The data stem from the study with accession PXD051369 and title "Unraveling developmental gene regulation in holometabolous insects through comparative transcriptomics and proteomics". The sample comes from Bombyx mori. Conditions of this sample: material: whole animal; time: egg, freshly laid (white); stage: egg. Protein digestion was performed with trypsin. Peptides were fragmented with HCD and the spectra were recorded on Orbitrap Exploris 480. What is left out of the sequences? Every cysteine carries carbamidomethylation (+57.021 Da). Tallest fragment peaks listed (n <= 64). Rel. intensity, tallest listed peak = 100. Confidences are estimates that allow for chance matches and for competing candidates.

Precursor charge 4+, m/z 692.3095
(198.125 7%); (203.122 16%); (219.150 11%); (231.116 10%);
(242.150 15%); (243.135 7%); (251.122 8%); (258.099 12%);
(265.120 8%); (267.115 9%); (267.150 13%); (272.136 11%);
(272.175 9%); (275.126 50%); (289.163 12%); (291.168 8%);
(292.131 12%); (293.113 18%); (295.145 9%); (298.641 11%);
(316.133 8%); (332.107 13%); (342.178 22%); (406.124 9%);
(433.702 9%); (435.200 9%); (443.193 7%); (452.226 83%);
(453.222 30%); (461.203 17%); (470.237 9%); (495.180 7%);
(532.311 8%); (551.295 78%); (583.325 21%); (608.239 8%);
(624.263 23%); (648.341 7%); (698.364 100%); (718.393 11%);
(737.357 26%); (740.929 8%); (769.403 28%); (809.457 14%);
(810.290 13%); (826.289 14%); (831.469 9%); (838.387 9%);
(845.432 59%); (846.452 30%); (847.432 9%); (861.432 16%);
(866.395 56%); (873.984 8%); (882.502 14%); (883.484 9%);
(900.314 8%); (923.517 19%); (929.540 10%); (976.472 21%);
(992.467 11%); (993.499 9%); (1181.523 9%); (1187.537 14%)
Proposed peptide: HHWYLEPSMYESDVM(+15.99)FFVYNR - 65%; alternatively HHWYLEPSM(+15.99)YESDVMFFVYNR - 30%
Precursor neutral mass: 2765.209 Da
Peak assignments (first sequence): 289.163 [y2], 452.226 [y3], 551.295 [y4], 698.364 [y5], 845.432 [y6], 992.467 [y7], 275.126 [b2], 461.203 [b3], 624.263 [b4], 737.357 [b5], 866.395 [b6], 433.702 [b6^2], 1181.523 [b9], 272.136 [y2-17], 435.200 [y3-17], 443.193 [b3-18], 243.135 [LE internal], 265.120 [YE-28 internal], 267.150 [FF-28 internal], 293.113 [YE internal], 295.145 [FF internal], 316.133 [PSM internal], 332.107 [ESD internal], 608.239 [PSMYE internal]